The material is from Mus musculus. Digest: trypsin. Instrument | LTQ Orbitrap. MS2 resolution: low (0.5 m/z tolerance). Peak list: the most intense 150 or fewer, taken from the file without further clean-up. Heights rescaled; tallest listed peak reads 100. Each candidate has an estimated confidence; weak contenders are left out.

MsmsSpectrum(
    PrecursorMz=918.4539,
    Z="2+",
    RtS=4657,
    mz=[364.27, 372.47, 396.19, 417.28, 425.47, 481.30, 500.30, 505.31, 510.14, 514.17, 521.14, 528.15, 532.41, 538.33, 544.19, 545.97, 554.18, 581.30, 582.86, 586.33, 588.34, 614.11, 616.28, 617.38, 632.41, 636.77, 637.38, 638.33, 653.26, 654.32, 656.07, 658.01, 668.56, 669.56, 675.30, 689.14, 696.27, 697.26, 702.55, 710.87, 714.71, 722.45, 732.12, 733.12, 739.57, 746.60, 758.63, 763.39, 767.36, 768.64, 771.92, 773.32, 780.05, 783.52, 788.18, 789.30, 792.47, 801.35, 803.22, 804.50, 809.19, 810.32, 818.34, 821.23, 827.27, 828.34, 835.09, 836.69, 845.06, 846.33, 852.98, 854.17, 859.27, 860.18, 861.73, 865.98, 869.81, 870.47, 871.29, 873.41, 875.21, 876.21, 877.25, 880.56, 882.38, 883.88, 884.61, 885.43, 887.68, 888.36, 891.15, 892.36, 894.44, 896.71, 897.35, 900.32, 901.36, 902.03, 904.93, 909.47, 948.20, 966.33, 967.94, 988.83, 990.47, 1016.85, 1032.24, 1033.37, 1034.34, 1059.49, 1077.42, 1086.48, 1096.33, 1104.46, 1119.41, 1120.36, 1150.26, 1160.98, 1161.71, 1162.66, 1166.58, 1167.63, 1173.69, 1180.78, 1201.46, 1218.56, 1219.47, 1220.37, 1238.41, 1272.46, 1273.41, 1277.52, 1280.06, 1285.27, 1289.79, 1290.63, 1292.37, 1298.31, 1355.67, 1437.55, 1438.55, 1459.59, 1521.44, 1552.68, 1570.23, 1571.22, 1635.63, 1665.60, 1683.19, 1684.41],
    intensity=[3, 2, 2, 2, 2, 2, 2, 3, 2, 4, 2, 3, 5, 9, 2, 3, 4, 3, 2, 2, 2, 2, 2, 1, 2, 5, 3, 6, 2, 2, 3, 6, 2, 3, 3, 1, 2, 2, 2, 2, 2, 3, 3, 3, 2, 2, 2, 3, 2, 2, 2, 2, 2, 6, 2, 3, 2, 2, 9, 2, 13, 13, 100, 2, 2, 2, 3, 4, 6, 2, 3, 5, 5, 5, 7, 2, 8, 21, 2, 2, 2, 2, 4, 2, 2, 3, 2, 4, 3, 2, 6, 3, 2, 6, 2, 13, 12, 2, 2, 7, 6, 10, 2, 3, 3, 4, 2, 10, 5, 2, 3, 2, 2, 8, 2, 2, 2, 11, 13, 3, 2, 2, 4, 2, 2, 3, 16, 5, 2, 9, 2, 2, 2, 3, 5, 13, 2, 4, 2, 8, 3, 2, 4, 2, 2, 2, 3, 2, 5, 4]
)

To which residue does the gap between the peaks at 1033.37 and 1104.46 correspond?
The match is alanine (A): gap 71.09, residue mass 71.04.

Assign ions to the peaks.
b5-18 = 528.15, y5 = 538.33, b8 = 803.22, y15^2 = 818.34, y8 = 870.47, y8+i = 871.29, b9 = 966.33, y9 = 1033.37, y9+i = 1034.34, y10-18 = 1086.48, y10 = 1104.46, y11 = 1219.47, y11+i = 1220.37, y12-18 = 1272.46, y12-18+i = 1273.41, y12 = 1290.63, y13 = 1437.55, y13+i = 1438.55, b15-18 = 1552.68, y15 = 1635.63

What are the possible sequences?
ISPTFADAYSNMGNTLK[Label:13C(6)] (confident, 99%)